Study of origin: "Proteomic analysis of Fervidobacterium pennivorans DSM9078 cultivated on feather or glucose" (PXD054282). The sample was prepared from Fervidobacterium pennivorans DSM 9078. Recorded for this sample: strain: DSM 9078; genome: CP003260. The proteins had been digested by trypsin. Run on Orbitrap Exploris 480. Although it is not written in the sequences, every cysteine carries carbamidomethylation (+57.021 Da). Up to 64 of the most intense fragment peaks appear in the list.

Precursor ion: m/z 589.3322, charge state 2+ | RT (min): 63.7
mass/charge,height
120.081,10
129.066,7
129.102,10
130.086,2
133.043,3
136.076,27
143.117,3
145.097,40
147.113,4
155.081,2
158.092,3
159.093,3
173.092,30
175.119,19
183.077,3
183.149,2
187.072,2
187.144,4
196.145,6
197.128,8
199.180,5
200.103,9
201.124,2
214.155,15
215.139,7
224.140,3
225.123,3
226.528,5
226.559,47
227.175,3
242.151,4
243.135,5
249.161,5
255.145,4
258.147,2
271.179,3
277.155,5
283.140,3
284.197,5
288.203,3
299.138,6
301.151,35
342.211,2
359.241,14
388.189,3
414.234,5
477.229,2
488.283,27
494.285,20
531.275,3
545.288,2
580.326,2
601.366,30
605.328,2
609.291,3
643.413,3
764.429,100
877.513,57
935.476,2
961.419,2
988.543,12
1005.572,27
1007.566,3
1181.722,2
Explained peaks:
y1	175.119
y2	288.203
y3	359.241
y4	488.283
y5	601.366
y6	764.429
y7	877.513
y8	1005.572
b2	173.092
b3	301.151
b4	414.234
y1-NH3	158.092
y2-NH3	271.179
y3-NH3	342.211
y8-NH3	988.543
y8-H2O++	494.285
b2-H2O	155.081
b3-H2O	283.140
a2	145.097
p-H2O++	580.326
int AQ	200.103
int QI-CO	214.155
int IE-CO	215.139
int IE-H2O	225.123
int QI	242.151
int IE	243.135
int IY-CO	249.161
int IY	277.155
Imm-Y	136.076
Putative peptide: TAQIYIEALR
How sure: 0.99
Monoisotopic mass: 1176.6503 Da
Mass error: -0.4 ppm
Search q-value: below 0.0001
Source protein: Ribulose-5-phosphate 4-epimerase-like epimerase or aldolase (Ferpe_0843, H9UBR6)
Precursor neutral mass: 1176.650 Da
Order not fixed by the main ion series: T1-A2